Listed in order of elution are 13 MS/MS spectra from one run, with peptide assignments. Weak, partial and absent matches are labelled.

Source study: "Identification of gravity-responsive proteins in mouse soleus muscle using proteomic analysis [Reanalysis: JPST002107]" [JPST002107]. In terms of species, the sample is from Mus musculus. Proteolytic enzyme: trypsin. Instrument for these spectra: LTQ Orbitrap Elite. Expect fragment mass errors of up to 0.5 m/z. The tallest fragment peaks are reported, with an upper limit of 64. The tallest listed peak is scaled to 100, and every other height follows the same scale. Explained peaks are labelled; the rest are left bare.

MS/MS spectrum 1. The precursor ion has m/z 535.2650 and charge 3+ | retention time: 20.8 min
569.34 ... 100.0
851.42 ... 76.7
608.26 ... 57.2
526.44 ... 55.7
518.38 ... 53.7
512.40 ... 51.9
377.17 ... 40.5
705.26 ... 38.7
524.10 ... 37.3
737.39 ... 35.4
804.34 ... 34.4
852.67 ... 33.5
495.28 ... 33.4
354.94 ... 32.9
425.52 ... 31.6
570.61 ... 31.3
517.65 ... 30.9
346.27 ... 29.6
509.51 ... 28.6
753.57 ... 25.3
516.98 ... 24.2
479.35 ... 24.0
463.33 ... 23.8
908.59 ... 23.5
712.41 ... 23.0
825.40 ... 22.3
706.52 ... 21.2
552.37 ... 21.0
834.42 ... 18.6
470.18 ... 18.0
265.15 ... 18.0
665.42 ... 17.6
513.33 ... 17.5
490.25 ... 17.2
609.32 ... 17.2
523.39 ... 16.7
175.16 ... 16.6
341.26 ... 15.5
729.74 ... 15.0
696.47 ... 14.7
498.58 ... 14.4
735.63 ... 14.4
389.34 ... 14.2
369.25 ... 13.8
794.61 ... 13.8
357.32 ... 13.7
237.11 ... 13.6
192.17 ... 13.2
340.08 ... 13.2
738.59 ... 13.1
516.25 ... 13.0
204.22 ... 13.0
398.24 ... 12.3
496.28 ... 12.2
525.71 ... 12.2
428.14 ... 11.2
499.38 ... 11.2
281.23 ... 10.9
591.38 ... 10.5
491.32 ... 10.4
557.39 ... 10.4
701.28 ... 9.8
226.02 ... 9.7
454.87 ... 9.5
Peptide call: not identified

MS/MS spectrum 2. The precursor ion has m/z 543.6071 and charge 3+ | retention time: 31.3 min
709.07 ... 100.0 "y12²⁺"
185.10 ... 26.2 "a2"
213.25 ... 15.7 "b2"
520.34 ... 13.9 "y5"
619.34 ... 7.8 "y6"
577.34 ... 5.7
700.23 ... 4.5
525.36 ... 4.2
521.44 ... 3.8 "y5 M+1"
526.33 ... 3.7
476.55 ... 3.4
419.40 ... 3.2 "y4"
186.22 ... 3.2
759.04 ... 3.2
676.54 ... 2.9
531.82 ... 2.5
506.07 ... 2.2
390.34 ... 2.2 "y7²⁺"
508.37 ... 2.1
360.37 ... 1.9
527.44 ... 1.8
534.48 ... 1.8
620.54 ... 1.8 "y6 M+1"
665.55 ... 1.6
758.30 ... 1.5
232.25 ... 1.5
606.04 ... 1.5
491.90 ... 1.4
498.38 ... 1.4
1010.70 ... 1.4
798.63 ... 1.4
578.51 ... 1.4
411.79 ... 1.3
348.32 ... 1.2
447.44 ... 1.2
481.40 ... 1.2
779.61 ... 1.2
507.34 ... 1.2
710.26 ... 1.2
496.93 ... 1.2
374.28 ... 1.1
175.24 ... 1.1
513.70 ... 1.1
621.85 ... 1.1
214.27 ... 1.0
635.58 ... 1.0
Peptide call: IVSSKD[+57.0215]YC[+57.0215]VTANSK
Conf.: 0.20
Lower-ranked matches: IVSSK[+57.0215]DYC[+57.0215]VTANSK (0.20); something else (0.60)
Localization is not certain.

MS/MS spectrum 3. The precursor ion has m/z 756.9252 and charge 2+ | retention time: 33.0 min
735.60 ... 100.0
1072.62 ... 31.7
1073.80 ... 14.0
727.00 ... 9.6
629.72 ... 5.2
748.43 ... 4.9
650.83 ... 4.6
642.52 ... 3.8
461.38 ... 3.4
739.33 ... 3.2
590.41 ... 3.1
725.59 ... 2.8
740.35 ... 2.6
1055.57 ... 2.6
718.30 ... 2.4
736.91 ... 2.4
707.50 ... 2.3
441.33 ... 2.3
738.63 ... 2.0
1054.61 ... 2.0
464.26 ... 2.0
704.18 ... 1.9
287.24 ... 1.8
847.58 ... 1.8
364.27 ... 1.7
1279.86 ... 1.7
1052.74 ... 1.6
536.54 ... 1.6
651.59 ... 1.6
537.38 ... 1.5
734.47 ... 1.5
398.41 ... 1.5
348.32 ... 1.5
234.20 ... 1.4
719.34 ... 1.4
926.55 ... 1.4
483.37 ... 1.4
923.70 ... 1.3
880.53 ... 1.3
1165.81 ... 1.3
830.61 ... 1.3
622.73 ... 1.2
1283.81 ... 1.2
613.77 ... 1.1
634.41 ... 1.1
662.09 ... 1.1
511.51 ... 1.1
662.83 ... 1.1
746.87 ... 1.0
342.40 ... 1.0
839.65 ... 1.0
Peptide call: no reliable match

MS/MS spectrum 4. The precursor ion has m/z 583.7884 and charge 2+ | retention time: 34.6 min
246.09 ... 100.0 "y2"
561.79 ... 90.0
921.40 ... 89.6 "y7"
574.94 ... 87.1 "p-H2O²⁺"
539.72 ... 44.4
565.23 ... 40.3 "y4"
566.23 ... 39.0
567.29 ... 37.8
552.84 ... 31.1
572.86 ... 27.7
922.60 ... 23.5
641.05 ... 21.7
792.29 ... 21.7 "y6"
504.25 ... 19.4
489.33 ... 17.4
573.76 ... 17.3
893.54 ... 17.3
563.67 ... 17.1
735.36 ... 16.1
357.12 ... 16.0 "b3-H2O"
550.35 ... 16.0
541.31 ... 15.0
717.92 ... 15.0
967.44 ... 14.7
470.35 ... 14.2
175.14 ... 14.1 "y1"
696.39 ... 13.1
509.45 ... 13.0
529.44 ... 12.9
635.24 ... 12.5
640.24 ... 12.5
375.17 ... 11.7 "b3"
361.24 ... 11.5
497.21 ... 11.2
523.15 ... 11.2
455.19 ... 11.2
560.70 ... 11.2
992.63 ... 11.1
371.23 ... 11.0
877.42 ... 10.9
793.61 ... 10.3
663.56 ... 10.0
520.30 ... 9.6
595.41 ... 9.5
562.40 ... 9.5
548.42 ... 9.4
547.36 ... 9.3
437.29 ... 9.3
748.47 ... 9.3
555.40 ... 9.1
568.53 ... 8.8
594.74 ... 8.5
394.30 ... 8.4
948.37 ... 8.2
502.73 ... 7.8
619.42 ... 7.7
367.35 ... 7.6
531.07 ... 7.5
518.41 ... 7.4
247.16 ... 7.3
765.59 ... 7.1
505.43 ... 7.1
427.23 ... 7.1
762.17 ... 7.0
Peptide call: [+43.0058]-MAENLYRAR
Conf.: 0.65
Lower-ranked matches: something else (0.35)

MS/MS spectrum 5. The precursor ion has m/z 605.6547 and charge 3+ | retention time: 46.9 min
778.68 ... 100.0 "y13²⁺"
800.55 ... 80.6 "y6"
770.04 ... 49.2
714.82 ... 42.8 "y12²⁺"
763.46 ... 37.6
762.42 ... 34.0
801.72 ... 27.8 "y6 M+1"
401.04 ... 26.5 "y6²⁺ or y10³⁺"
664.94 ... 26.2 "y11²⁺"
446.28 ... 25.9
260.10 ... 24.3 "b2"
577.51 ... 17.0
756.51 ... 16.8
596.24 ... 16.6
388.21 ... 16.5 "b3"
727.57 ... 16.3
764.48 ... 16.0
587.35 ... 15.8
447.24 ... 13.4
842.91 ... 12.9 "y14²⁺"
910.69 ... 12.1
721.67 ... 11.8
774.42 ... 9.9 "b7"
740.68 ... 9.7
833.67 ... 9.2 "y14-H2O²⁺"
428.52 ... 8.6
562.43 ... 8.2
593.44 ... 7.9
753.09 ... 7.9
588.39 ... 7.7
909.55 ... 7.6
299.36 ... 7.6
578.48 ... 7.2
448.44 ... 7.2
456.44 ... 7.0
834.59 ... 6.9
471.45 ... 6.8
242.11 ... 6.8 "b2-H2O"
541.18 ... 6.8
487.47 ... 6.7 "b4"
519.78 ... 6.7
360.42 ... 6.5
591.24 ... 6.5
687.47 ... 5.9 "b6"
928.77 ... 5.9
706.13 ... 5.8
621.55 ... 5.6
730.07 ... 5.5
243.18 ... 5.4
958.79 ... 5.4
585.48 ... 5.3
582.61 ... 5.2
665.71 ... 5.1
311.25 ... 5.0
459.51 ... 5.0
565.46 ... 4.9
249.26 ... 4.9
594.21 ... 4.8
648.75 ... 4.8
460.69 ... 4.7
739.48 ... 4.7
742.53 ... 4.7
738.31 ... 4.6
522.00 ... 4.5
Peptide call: MQQVEASLQPE[+57.0215]TLRK
Conf.: 0.35
Lower-ranked matches: MQQVEASLQPETLRK[+57.0215] (0.30); something else (0.35)
Localization is not certain.

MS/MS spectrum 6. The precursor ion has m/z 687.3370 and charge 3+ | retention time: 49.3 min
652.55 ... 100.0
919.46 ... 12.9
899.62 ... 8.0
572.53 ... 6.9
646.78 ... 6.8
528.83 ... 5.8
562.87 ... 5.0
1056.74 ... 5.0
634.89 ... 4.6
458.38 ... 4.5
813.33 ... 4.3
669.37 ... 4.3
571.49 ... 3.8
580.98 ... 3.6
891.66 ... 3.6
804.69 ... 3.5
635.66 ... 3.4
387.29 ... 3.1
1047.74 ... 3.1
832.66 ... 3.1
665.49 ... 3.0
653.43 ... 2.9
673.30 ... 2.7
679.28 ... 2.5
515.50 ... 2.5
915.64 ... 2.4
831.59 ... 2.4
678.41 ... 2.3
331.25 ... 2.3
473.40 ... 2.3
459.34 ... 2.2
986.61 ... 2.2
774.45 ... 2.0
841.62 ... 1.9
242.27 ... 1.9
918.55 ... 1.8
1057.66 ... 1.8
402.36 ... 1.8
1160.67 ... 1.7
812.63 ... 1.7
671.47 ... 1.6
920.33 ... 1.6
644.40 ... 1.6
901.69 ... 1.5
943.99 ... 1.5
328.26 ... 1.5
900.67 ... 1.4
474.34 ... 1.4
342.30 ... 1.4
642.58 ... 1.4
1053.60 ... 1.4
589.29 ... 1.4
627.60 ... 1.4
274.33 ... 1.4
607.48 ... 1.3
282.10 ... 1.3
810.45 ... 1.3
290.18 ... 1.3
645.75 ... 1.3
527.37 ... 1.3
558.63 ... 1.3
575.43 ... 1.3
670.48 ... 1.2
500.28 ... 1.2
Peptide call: none found

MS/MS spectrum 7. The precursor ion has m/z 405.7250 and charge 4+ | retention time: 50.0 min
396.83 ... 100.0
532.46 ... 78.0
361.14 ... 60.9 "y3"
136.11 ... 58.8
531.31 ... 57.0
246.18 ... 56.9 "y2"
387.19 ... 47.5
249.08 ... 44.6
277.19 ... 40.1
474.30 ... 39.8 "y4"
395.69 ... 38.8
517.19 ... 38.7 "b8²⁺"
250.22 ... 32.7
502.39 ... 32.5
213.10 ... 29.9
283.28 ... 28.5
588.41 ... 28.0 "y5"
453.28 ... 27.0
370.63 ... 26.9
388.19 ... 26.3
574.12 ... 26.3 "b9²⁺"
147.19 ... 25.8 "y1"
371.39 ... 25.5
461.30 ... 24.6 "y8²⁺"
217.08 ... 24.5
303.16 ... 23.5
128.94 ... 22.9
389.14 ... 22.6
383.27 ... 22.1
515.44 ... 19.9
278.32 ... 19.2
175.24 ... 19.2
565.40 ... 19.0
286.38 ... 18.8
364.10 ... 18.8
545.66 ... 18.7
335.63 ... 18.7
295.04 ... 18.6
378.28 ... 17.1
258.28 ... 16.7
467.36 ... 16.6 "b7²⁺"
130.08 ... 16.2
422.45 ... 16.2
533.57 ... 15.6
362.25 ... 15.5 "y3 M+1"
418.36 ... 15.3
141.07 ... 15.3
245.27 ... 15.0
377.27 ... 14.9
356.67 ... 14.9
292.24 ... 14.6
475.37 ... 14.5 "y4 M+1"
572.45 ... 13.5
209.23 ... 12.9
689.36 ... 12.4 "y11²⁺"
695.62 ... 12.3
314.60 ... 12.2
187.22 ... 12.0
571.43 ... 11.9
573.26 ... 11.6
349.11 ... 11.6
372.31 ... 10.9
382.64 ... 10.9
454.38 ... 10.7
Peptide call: LEK[+57.0215]DRFSVNLDVK
Conf.: 0.25
Lower-ranked matches: LEKD[+57.0215]RFSVNLDVK (0.25); [+57.0215]-LEKDRFSVNLDVK (0.15); LE[+57.0215]KDRFSVNLDVK (0.05); something else (0.30)
Localization is not certain.

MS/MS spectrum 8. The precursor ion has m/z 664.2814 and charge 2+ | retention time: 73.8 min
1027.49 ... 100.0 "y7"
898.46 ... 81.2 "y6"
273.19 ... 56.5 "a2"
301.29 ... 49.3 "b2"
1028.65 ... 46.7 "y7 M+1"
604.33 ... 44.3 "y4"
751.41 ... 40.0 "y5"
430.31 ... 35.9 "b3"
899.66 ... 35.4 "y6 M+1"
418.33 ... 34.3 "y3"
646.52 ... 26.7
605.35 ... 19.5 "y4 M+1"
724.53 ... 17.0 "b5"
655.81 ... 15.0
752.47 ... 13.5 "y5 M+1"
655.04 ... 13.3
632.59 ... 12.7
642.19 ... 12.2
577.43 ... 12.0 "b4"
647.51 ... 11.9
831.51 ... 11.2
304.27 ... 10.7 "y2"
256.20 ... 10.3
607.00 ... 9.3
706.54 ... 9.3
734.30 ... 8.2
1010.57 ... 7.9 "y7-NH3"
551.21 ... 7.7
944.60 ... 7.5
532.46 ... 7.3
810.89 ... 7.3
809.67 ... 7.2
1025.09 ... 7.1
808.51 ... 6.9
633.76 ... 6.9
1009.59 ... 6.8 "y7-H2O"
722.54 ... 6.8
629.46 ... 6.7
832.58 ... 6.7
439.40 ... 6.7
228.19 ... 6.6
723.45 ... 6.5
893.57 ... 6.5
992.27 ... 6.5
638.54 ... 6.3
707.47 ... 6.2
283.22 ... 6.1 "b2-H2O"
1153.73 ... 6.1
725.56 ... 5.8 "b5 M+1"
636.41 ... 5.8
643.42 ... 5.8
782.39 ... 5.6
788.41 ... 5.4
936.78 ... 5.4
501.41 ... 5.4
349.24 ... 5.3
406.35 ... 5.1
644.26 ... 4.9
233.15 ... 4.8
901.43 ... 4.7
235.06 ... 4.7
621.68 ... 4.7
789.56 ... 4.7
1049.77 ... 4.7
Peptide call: [+57.0215]-GWEFM[+15.9949]WNER
Conf.: 0.85
Lower-ranked matches: something else (0.15)
Modified residues: carbamidomethylation on the N-terminus and oxidation on M5
Backbone bonds with an ion: 6 of 8
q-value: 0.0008
Order not shown by the fragments: G1-W2, E8-R9

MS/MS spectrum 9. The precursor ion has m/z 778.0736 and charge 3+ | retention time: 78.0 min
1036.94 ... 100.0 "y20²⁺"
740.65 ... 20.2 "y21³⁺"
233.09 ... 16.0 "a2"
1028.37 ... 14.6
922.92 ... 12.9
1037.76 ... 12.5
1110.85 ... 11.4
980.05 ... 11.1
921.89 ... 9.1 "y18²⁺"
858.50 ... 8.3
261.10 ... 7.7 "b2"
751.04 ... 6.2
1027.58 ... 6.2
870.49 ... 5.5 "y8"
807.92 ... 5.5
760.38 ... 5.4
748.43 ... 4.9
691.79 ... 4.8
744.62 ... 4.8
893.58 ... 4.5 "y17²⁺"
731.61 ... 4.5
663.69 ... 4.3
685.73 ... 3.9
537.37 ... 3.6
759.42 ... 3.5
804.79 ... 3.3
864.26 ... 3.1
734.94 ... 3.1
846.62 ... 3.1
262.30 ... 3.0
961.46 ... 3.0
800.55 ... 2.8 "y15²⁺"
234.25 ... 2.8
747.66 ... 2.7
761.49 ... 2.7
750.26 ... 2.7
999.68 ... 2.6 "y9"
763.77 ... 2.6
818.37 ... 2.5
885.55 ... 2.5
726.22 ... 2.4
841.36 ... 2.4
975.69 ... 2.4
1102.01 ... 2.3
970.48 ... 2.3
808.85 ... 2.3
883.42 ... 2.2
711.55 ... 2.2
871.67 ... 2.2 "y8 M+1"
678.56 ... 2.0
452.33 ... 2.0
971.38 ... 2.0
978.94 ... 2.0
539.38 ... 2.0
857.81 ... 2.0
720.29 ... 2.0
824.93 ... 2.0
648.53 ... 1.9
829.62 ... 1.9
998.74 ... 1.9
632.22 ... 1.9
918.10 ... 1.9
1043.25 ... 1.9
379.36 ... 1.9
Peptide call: IFNN[+0.9840]GADLSGITEENAPLKLSK
Conf.: 0.45
Lower-ranked matches: IFN[+0.9840]NGADLSGITEENAPLKLSK (0.40)
Localization is not certain.

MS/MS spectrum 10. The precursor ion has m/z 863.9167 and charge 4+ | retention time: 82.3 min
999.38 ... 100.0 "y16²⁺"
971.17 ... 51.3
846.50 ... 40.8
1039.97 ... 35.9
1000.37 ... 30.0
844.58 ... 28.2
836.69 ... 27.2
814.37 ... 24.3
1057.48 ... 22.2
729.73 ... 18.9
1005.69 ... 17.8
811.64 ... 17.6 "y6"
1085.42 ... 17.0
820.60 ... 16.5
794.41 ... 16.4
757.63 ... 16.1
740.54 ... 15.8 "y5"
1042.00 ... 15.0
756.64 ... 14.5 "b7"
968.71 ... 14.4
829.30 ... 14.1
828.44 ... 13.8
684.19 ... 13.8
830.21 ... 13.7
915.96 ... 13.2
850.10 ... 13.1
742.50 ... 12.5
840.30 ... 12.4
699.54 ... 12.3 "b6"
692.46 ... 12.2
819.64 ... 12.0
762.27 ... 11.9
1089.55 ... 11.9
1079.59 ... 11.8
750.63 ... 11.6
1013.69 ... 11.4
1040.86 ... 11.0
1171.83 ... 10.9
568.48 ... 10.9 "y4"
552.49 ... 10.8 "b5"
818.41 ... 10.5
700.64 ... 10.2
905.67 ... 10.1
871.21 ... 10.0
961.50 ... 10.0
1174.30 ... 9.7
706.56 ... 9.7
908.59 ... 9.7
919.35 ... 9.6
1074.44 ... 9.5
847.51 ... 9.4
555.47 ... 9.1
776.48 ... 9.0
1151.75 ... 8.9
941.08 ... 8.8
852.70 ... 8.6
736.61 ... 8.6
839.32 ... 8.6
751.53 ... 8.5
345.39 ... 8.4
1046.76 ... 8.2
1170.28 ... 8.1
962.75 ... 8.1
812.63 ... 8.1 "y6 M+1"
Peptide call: SLHTLFGDKLC[+57.0215]AIPNLRENYGELAD[+57.0215]C[+57.0215]C[+57.0215]TK
Conf.: 0.25
Lower-ranked matches: SLHTLFGDK[+57.0215]LC[+57.0215]AIPNLRENYGELADC[+57.0215]C[+57.0215]TK (0.05); something else (0.70)
Localization is not certain.

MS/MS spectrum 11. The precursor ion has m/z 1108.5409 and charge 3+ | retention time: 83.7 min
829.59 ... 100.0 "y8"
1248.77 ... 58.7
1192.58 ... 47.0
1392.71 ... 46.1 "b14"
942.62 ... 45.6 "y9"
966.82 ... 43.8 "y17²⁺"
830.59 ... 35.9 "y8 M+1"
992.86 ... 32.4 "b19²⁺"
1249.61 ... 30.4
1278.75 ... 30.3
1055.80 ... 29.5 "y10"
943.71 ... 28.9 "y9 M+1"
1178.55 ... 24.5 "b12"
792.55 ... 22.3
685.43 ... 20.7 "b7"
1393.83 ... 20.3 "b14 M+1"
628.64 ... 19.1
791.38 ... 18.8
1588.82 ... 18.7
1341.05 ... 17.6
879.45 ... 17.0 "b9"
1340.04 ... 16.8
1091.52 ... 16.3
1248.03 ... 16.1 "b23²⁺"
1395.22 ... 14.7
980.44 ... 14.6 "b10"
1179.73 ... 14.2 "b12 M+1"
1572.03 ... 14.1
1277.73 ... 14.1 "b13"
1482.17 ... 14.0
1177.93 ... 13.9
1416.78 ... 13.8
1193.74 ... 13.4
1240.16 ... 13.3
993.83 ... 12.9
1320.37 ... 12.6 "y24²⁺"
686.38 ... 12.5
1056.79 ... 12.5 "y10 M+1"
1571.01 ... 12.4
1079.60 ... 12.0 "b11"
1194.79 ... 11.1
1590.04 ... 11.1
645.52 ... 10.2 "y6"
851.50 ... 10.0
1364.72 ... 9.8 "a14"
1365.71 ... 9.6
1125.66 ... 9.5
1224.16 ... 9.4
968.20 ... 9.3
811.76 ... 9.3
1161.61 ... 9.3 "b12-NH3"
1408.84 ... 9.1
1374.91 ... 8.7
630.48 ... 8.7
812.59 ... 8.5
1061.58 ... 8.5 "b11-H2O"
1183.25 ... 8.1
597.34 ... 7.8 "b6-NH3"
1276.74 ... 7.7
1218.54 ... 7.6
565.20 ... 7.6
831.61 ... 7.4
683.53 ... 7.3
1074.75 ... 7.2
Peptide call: C[+57.0215]QGGN[-17.0265]NAGHTVVVDGKEYDFHLLPSGIINTK
Conf.: 0.25
Lower-ranked matches: C[+57.0215]QGGNN[-17.0265]AGHTVVVDGKEYDFHLLPSGIINTK (0.25); C[+57.0215]Q[-17.0265]GGNNAGHTVVVDGKEYDFHLLPSGIINTK (0.20); something else (0.30)
Localization is not certain.

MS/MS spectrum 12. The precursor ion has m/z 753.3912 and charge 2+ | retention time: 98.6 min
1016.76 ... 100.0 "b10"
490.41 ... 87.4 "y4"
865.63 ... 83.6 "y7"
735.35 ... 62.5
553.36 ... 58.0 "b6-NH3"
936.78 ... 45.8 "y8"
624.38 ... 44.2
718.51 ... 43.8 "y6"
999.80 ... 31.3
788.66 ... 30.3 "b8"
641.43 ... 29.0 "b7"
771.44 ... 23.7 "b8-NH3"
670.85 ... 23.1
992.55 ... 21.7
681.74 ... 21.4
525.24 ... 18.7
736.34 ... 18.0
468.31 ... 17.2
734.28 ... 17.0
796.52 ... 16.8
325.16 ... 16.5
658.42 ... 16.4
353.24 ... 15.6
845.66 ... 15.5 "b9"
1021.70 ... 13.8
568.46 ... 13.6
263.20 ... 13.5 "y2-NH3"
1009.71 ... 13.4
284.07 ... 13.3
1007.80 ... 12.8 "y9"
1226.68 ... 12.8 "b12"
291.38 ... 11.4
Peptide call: EANLAAAFGK[+43.0058]PINF
Conf.: 0.90
Modified residues: carbamylation on K10
Backbone bonds with an ion: 7 of 13
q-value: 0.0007
Order not shown by the fragments: E1-A5, P11-I12, N13-F14

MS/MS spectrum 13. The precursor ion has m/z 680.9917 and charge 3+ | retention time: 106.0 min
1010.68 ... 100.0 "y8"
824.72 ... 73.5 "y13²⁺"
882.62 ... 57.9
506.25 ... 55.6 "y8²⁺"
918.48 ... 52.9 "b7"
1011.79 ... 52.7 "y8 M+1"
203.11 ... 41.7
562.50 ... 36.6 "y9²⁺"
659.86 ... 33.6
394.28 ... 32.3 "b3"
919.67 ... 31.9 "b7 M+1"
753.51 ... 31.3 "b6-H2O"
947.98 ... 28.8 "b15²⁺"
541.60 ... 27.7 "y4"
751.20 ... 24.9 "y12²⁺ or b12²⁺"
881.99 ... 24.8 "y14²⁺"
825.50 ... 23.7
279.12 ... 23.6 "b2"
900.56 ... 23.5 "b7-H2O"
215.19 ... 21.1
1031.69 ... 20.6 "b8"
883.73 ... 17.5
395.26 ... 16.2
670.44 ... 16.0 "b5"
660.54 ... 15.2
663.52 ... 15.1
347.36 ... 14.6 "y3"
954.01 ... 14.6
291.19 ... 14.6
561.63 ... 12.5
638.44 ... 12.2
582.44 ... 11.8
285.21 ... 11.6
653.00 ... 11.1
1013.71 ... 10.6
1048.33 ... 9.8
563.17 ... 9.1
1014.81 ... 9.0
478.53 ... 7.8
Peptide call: MM[+15.9949]DFETFLPMLQH[+57.0215]ISK
Conf.: 0.30
Lower-ranked matches: M[+15.9949]MDFETFLPMLQH[+57.0215]ISK (0.25); M[+15.9949]MDFETFLPM[+57.0215]LQHISK (0.15); something else (0.30)
Localization is not certain.